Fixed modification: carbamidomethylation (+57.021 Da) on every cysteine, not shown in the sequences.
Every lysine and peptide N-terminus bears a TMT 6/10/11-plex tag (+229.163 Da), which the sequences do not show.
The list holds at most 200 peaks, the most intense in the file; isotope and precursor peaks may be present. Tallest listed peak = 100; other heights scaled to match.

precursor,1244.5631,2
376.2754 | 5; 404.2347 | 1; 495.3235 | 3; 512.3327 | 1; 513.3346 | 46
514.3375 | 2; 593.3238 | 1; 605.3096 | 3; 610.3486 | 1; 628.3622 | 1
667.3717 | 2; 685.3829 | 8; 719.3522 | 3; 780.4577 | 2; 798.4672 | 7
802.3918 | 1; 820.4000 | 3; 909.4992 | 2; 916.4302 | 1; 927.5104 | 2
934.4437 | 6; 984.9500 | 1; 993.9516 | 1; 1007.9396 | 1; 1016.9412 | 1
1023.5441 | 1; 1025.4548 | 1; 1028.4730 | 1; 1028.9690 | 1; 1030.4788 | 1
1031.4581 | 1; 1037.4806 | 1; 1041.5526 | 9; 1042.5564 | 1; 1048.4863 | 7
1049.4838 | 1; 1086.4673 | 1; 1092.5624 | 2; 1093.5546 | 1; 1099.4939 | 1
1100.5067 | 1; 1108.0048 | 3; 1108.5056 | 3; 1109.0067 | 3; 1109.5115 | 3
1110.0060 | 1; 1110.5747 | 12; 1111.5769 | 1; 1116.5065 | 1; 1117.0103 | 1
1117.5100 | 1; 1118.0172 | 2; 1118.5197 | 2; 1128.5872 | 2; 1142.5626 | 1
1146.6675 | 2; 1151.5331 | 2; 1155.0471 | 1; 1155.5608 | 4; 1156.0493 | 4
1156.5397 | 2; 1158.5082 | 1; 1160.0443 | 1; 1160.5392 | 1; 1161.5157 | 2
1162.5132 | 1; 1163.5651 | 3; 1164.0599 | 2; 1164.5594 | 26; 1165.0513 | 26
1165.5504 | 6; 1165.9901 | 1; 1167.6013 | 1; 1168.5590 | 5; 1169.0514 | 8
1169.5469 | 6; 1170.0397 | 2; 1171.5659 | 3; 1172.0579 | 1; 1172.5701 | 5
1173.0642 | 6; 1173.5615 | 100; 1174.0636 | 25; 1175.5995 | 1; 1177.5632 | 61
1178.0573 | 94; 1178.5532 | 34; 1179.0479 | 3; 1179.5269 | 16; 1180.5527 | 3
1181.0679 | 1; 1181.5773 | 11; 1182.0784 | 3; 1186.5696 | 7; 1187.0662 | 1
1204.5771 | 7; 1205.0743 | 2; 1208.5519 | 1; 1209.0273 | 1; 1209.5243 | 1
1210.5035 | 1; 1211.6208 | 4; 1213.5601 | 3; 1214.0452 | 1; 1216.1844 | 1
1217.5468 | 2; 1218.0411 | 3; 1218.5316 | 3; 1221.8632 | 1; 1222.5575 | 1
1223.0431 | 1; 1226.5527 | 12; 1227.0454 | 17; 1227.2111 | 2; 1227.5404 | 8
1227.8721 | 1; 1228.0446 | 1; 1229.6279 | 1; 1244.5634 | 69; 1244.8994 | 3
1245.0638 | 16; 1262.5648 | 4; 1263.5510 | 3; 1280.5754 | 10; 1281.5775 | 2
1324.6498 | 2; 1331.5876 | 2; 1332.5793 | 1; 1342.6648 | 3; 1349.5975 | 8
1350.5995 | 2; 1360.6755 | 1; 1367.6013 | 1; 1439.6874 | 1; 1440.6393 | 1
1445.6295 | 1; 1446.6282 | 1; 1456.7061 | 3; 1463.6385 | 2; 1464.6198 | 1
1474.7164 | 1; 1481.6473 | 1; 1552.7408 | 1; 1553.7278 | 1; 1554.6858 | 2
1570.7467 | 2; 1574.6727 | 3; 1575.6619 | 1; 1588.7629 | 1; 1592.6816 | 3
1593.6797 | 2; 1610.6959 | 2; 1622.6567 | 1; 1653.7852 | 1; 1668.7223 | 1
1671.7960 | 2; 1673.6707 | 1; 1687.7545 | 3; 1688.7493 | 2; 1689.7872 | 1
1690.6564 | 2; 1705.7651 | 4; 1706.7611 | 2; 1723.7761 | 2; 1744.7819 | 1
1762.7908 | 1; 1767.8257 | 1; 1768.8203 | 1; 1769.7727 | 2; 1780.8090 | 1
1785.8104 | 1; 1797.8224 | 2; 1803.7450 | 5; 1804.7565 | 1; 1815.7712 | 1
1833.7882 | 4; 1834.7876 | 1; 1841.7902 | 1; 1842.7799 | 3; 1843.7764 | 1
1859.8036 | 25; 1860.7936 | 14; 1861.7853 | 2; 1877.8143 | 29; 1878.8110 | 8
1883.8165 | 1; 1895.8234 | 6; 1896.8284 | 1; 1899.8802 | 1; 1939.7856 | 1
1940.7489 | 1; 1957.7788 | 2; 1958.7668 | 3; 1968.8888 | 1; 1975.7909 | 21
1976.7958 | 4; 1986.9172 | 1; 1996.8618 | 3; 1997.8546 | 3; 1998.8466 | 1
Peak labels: 376.2754: y1, 404.2347: b2, 495.3235: y2-H2O, 513.3346: y2, 514.3375: y2+i, 605.3096: b4, 610.3486: y3-H2O, 628.3622: y3, 667.3717: y4-H2O, 685.3829: y4, 719.3522: b5, 780.4577: y5-H2O, 798.4672: y5, 802.3918: b6-H2O, 820.4000: b6, 909.4992: y6-H2O, 916.4302: b7-H2O, 927.5104: y6, 934.4437: b7, 993.9516: y16-H3PO4^2, 1007.9396: b17-H3PO4^2, 1023.5441: y7-H2O, 1030.4788: b8-H2O, 1031.4581: b8-NH3, 1037.4806: y17-H3PO4^2, 1041.5526: y7, 1042.5564: y7+i, 1048.4863: b8, 1049.4838: b8+i, 1086.4673: y17^2, 1110.5747: y8-H3PO4, 1111.5769: y8-H3PO4+i, 1151.5331: a9, 1161.5157: b9-H2O, 1162.5132: b9-H2O+i, 1179.5269: b9, 1208.5519: y8, 1211.6208: y9-H3PO4, 1244.5634: parent^2, 1245.0638: parent^2+i, 1262.5648: b10-H2O, 1263.5510: b10-NH3, 1280.5754: b10, 1281.5775: b10+i, 1342.6648: y10-H3PO4, 1349.5975: b11-H3PO4, 1350.5995: b11-H3PO4+i, 1440.6393: y10, 1456.7061: y11-H3PO4, 1463.6385: b12-H3PO4, 1554.6858: y11, 1570.7467: y12-H3PO4, 1592.6816: b13-H3PO4, 1593.6797: b13-H3PO4+i, 1668.7223: y12, 1671.7960: y13-H3PO4, 1690.6564: b13, 1705.7651: b14-H3PO4, 1706.7611: b14-H3PO4+i, 1762.7908: b15-H3PO4, 1769.7727: y13, 1803.7450: b14, 1804.7565: b14+i, 1877.8143: b16-H3PO4, 1878.8110: b16-H3PO4+i, 1883.8165: y14, 1899.8802: y15-H3PO4, 1957.7788: b16-H2O, 1958.7668: b16-NH3, 1975.7909: b16, 1976.7958: b16+i, 1986.9172: y16-H3PO4
Rank 1: SSSNNTNNMTS[Phospho]NEIGDHK
Reliability: 0.99
Formula: C90[13C]8H161N28[15N]2O41PS
Precursor error: +0.5 ppm
Share of listed intensity explained: 36%
Bond coverage: 16 of 17
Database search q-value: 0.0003
Protein match: Nucleoside transporter 2 (PF3D7_0824400, Q8IB78)
Residues: 331-348
Precursor neutral mass: 2487.112 Da
Order not shown by the fragments: S3-N4

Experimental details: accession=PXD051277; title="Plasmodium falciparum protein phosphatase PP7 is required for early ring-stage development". Biological source: Plasmodium falciparum 3D7. Conditions of this sample: strain: 3D7 DiCre PP7-HA:loxP; material: schizonts (saponin-lysed parasite pellet); medium: RPMI 1640 with Albumax II in human erythrocytes; extract: SMOAC phosphopeptide enrichment, basic reversed-phase fractionation; tmt channels: vehicle (DMSO) vs rapamycin-induced PP7 disruption, 5 each; fraction: fraction 4. Digestion: trypsin. Fragment spectra were generated by CID and measured on Orbitrap Eclipse.